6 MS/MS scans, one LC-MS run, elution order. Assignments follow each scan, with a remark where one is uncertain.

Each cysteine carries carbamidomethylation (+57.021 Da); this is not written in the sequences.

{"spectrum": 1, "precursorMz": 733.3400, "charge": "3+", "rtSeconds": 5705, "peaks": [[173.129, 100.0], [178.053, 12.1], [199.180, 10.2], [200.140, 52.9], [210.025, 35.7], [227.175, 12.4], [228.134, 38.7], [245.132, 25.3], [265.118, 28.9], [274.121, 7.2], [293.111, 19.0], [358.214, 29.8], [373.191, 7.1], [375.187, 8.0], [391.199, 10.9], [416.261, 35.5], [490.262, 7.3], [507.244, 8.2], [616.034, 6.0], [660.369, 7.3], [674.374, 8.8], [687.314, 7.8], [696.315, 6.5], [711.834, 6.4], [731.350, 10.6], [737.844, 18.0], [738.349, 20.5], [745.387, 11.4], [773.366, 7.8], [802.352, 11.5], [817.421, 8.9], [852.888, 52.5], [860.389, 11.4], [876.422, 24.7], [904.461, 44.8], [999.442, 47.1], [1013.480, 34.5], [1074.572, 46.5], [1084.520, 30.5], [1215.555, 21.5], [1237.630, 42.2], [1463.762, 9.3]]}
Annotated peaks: 416.261 [y3], 745.387 [y6], 373.191 [y6^2], 876.422 [y7], 1013.480 [y8], 507.244 [y8^2], 1084.520 [y9], 1215.555 [y10], 687.314 [y12^2], 737.844 [y13^2], 802.352 [y14^2], 852.888 [y15^2], 173.129 [a2], 274.121 [internal-AMA], 738.349 [y13^2 M+1]
Suggested sequence: TVYETETSAMAHMDVDQIR selected as M+1, 0.98
Theoretical neutral mass: 2195.9827 Da
Bond coverage: 10 of 18
From protein: Trans-sialidase (unc-44, Q17489)
Neutral mass: 2196.998 Da (M+1 peak)
Order not shown by the fragments: T1-E4, S8-A9, D14-D16, Q17-R19

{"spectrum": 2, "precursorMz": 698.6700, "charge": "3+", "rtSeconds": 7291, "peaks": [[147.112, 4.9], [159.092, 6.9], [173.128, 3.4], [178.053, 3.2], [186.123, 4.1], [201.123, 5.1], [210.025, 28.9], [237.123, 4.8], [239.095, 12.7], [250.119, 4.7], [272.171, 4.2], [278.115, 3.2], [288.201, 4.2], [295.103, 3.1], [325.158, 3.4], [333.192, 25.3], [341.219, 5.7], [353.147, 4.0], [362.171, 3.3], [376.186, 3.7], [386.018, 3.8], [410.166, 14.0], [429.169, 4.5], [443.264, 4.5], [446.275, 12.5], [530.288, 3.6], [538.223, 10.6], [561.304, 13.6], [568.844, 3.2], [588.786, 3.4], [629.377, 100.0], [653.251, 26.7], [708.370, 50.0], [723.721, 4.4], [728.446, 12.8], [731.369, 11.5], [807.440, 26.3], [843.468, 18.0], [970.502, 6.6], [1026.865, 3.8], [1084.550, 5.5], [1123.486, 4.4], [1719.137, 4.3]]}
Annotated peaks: 147.112 [y1], 333.192 [y2], 446.275 [y3], 561.304 [y4], 708.370 [y5], 807.440 [y6], 970.502 [y7], 1084.550 [y8], 186.123 [b2], 443.264 [b5], 530.288 [b6], 731.369 [b8], 362.171 [internal-VFD], 376.186 [internal-FDI], 159.092 [W immonium]
Suggested sequence: GKGTVSSNYDNYVFDIWK selected as M+1, 0.98
Theoretical neutral mass: 2091.9902 Da
Bond coverage: 12 of 17
From protein: Twitchin (unc-22, Q23551)
Neutral mass: 2092.988 Da (M+1 peak)
Order not shown by the fragments: G1-K2, G3-V5, S7-N8, Y9-D10

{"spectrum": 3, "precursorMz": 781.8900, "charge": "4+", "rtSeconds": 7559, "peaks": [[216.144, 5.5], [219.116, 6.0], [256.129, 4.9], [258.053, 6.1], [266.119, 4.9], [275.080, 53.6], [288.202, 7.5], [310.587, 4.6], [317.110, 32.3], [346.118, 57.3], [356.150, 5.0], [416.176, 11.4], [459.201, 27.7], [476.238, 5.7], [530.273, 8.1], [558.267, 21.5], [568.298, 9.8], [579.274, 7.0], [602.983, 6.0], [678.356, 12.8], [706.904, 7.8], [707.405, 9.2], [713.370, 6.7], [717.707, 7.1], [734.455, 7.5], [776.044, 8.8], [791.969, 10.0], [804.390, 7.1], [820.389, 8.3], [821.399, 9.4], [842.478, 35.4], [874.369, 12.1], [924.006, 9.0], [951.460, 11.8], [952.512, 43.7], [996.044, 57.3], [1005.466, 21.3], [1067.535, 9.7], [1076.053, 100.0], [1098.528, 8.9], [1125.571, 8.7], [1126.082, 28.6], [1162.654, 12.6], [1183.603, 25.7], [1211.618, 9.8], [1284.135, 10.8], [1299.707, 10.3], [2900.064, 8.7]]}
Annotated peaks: 734.455 [y6], 1162.654 [y10], 1299.707 [y11], 706.904 [y12^2], 842.478 [y15^2], 924.006 [y16^2], 952.512 [y17^2], 996.044 [y18^2], 1076.053 [y19^2], 717.707 [y19^3], 1125.571 [y20^2], 275.080 [b2], 346.118 [b3], 459.201 [b4], 558.267 [b5], 874.369 [b8], 1067.535 [y19-17^2], 258.053 [b2-17], 530.273 [a5], 317.110 [internal-SND], 416.176 [internal-VSND], 707.405 [y12^2 M+1], 1126.082 [y20^2 M+1]
Suggested sequence: NCALVSNDVCSGYTAVLHNDKAIVISFR selected as M+1, 0.95
Theoretical neutral mass: 3122.5277 Da
Bond coverage: 14 of 27
From protein: Fungal lipase-type domain-containing protein (CELE_F28H7.3, Q19891)
Neutral mass: 3123.531 Da (M+1 peak)
Order not shown by the fragments: N1-C2, S6-D8, T14-V16, N19-A22, I23-R28

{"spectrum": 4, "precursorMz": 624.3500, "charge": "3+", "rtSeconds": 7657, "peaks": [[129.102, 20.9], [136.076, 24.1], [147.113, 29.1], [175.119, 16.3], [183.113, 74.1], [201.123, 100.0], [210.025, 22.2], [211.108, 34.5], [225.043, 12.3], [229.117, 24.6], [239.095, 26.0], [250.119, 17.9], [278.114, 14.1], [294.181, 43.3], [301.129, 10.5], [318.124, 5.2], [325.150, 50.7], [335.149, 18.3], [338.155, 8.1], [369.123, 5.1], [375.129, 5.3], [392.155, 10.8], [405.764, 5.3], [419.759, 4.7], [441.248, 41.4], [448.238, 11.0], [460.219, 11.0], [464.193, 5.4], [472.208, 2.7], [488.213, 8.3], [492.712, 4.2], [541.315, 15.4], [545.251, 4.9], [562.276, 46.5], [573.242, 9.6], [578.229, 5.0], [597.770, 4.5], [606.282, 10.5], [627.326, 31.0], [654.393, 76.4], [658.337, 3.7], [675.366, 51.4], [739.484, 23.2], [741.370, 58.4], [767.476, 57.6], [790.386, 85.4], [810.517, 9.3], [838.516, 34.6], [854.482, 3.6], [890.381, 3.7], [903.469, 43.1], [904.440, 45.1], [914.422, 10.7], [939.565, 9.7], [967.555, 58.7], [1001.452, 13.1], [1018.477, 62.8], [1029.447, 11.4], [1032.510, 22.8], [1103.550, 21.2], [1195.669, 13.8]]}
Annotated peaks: 175.119 [y1], 335.149 [y2], 448.238 [y3], 562.276 [y4], 675.366 [y5], 790.386 [y6], 903.469 [y7], 1032.510 [y8], 1103.550 [y9], 541.315 [b5], 654.393 [b6], 767.476 [b7], 838.516 [b8], 419.759 [b8^2], 967.555 [b9], 1195.669 [b11], 318.124 [y2-17], 545.251 [y4-17], 658.337 [y5-17], 739.484 [a7], 810.517 [a8], 939.565 [a9]
Suggested sequence: VREGVLIAELDLNLCR selected as M+1, 0.99
Theoretical neutral mass: 1869.0142 Da
Bond coverage: 11 of 15
From protein: Beta-ureidopropionase (upb-1, Q19437)
Neutral mass: 1870.028 Da (M+1 peak)
Order not shown by the fragments: V1-V5

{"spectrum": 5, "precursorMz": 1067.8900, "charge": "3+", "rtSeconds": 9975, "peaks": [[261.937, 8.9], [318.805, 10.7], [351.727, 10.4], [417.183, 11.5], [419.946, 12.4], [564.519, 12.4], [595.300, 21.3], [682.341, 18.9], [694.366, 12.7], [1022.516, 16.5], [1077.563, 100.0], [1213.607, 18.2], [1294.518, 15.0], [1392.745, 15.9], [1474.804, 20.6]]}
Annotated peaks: 595.300 [y5], 682.341 [y6], 1077.563 [y10], 694.366 [b6-17]
Suggested sequence: QPVICIVDISSGNVTALDQIPANISPSYTK selected as M+1, 0.50 / QPVICIVDISSGN(+0.98)VTALDQIPANISPSYTK, 0.05 / another sequence or form, 0.45
Either deamidation, or the instrument picked a heavier isotope.
Neutral mass: 3200.648 Da (M+1 peak)

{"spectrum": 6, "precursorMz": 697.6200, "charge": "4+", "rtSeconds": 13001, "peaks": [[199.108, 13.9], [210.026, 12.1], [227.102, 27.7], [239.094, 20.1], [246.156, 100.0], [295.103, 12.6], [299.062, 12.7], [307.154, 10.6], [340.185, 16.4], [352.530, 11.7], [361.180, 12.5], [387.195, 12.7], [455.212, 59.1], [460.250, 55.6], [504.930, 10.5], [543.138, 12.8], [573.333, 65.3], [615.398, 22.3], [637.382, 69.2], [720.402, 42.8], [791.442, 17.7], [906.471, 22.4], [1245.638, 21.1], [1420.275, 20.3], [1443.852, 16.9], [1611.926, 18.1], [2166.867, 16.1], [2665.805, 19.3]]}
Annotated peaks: 246.156 [y2], 361.180 [y3], 460.250 [y4], 573.333 [y5], 720.402 [y6], 791.442 [y7], 906.471 [y8], 1245.638 [y11], 199.108 [internal-PE-28], 227.102 [internal-PE], 340.185 [internal-IPE], 455.212 [internal-PELD]
Suggested sequence: SDIQSEIKELDGIIPELDAFIVDAR selected as M+1, 0.90
Theoretical neutral mass: 2785.4386 Da
Bond coverage: 8 of 24
From protein: Tetratricopeptide SHNi-TPR domain-containing protein (nasp-2, O17687)
Neutral mass: 2786.451 Da (M+1 peak)
Order not shown by the fragments: S1-I14, P15-L17, A24-R25

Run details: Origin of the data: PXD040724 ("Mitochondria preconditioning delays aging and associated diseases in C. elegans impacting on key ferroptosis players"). The sample was taken from Caenorhabditis elegans. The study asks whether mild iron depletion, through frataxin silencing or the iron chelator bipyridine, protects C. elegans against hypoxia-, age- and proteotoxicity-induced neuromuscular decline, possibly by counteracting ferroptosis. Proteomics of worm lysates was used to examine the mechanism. The sample: material: whole worms; extract: tryptic digest of worm lysate. Protease used: trypsin. Acquired on Q Exactive.